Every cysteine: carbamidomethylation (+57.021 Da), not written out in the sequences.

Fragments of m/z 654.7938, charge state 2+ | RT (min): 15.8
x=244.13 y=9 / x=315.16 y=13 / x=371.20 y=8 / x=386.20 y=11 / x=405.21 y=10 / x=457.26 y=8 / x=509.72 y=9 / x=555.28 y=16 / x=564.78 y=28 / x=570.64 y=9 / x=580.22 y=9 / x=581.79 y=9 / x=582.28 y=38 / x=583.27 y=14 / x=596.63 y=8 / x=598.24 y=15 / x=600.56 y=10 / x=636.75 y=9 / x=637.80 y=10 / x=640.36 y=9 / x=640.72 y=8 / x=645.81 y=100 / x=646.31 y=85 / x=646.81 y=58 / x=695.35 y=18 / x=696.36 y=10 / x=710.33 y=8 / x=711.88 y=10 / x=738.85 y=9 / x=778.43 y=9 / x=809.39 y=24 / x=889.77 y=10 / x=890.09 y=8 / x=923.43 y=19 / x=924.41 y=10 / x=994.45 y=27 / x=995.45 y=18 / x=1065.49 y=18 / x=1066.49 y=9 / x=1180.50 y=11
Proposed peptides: {"QDAANNLREDY": "very high"}
Mods: none | Monoisotopic mass: 1307.5742 Da | Error: -0.9 ppm | Matched intensity: 48% | Cleavages seen: 7 of 10 | Taxon: Homo sapiens | Measured neutral mass: 1307.573 Da
Labelled peaks:
244.13,b_2
315.16,b_3
386.20,b_4
405.21,y_6(2+)
582.28,y_4
583.27,y_4 iso1
645.81,precursor-H2O(2+)
695.35,y_5
696.36,y_5 iso1
710.33,b_7-NH3
809.39,y_6
923.43,y_7
924.41,y_7 iso1
994.45,y_8
1065.49,y_9
1066.49,y_9 iso1
1180.50,y_10

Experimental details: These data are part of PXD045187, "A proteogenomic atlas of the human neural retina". The origin of the sample is Homo sapiens. Experimental condition: material: neural retina; clinical group: healthy (no visual impairment). Enzyme: chymotrypsin. Spectra from timsTOF Pro 2. Fragment m/z values are accurate only to about 0.5.